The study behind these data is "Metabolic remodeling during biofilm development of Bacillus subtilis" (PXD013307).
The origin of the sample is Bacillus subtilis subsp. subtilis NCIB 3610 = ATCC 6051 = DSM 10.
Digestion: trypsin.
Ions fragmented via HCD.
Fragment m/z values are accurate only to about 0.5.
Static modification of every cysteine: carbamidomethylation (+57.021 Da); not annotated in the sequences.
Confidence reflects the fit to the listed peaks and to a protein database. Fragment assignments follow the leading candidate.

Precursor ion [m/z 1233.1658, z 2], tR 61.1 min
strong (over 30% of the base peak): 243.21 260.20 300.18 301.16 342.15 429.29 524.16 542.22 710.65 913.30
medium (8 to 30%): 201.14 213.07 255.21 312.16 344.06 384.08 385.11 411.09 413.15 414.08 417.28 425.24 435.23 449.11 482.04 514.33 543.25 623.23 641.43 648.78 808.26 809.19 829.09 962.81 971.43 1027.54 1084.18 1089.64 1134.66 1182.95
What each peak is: y2 (260.20); y16^2+ (913.30); y17^2+ (962.81); b2 (201.14); b3 (300.18); b4 (413.15); b5 (542.22); b6 (641.43); b10 (1089.64); y2-NH3 (243.21); b6-H2O (623.23); a5 (514.33); b5 isotope (543.25)
Leading candidate: SLVIEVPITHPDIEAFSDLELK
Confidence in the match: fairly high
Theoretical neutral mass: 2464.3101 Da
Precursor error: +2.8 ppm
Bonds covered: 7 of 21
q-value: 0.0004
From protein: Nitric oxide synthase oxygenase (nos, O34453)
Residues the ladder does not order: S1-L2, P7-H10, P11-E20, L21-K22